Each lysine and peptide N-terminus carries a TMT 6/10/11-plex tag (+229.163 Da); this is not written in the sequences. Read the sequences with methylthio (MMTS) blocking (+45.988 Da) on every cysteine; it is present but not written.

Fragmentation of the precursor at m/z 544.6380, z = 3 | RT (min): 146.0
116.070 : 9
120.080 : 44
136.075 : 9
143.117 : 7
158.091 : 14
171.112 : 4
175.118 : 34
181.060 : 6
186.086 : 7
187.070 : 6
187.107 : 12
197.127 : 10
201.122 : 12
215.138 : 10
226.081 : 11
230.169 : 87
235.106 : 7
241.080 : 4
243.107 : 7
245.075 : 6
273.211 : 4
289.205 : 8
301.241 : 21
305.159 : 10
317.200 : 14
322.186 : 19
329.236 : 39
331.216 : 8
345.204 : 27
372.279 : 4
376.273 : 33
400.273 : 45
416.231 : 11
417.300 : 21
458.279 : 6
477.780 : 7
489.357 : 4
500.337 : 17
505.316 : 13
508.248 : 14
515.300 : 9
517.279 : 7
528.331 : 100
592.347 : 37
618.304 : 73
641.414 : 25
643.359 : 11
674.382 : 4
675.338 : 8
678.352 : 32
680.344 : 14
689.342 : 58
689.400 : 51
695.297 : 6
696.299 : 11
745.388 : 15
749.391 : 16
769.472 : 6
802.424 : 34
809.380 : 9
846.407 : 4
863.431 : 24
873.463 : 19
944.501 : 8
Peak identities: 120.080 [imm(F)], 158.091 [y1-NH3+], 175.118 [y1+], 230.169 [intact tag], 243.107 [int(NAG)], 301.241 [a1+], 305.159 [y2-NH3+], 322.186 [y2+], 329.236 [b1+], 372.279 [a2+], 400.273 [b2+], 500.337 [a3+], 508.248 [y4+], 528.331 [b3+], 641.414 [b4+], 678.352 [y6+], 749.391 [y7+], 769.472 [b5+], 846.407 [y8-NH3+], 863.431 [y8+]
Suggested sequence: VAQIQNAGLGEFR
Confidence: 99%
Next best: nothing close
Modified residues: only the fixed ones
Formula: C69[13C]4H119N20[15N]O21
Backbone bonds with an ion: 10 of 12
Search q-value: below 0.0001
Residues the ladder does not order: G8-L9, G10-E11

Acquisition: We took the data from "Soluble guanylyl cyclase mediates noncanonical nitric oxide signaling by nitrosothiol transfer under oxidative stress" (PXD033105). Species listed for the study: Mus musculus and Rattus norvegicus. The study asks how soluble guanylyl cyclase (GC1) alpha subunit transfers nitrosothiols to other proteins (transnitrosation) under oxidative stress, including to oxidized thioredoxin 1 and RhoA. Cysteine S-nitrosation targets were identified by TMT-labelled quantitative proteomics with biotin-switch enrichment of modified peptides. The digestion used trypsin. Instrument: Q Exactive HF.